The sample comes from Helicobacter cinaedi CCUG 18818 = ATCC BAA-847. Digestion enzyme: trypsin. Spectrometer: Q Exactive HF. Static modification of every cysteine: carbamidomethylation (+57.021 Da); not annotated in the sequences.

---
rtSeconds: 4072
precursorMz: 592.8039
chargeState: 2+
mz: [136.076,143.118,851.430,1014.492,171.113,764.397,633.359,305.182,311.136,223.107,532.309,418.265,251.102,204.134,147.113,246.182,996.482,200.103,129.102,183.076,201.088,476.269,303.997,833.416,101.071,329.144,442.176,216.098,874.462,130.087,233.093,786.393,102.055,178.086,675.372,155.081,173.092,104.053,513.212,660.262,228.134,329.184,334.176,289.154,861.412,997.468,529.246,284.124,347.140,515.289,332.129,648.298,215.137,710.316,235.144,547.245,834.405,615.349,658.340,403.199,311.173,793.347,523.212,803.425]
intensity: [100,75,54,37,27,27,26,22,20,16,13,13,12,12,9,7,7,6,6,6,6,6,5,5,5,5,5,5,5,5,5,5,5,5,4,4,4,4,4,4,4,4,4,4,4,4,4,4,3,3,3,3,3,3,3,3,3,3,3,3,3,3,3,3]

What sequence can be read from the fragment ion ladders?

A neutral mass of 1183.593 Da follows from the precursor at m/z 592.8039 with charge 2+.

The y ions, taken from the C-terminus, build up from water plus a proton (19.018):
y1 147.113: +128.095 = K
y2 204.134: +57.021 = G
y3 305.182: +101.048 = T
y4 418.265: +113.083 = L/I
y5 532.309: +114.044 = N
y6 633.359: +101.050 = T
y7 764.397: +131.038 = M
y8 851.430: +87.033 = S
y9 1014.492: +163.062 = Y
Subtracting the last y ion from MH+: 170.11 = a gap, perhaps A + V, or G + L/I

The b series goes from the N-terminus, and its starting value is a proton (1.007):
b2 171.113: +170.106 = a gap, perhaps A + V, or G + L/I
b3 334.176: +163.063 = Y

Partial sequence: <gap 170.106>YSMTNLTGK. L = Leu or Ile.

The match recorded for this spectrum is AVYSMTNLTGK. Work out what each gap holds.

The gap of 170.106 is AV, calculated 170.106.
The peptide's calculated mass is 1183.591 Da.

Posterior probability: 0.99
Fragment ions: 104.05 (imm(M)) | 129.10 (y1-H2O) | 130.09 (y1-NH3) | 136.08 (imm(Y)) | 143.12 (a2) | 147.11 (y1) | 171.11 (b2) | 204.13 (y2) | 216.10 (TN internal) | 223.11 (YS-CO internal) | 228.13 (NL internal) | 233.09 (MT internal) | 251.10 (YS internal) | 305.18 (y3) | 311.17 (TNL-H2O internal) | 329.18 (TNL internal) | 334.18 (b3) | 347.14 (MTN internal) | 403.20 (b4-H2O) | 418.27 (y4) | 532.31 (y5) | 615.35 (y6-H2O) | 633.36 (y6) | 764.40 (y7) | 833.42 (y8-H2O) | 834.41 (y8-NH3) | 851.43 (y8) | 996.48 (y9-H2O) | 997.47 (y9-NH3) | 1014.49 (y9)
Further peaks fit a co-eluting peptide: EAQMAEIEAQQATEVK (3+), giving 201.09 (b2) | 246.18 (y2) | 329.14 (b3) | 476.27 (y4) | 660.26 (b6) | 675.37 (y6) | 803.43 (y7) | 874.46 (y8)